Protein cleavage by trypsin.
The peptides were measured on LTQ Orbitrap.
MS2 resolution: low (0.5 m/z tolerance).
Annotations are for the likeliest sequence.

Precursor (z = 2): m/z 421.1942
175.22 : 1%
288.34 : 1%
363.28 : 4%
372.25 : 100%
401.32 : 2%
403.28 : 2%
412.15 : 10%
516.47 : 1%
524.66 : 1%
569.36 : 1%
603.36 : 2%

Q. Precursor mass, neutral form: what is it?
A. It is 840.374 Da, since (m/z − 1.00728) × 2 gives that value.

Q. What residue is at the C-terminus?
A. It is arginine (R).

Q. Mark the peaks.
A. 175.22 [y1], 288.34 [y2], 401.32 [y3], 603.36 [y5], 569.36 [b6-H3PO4], 372.25 [parent-H3PO4++], 412.15 [parent-H2O++]

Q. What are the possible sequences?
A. S(ph)ASDLLR - fairly confident, 95%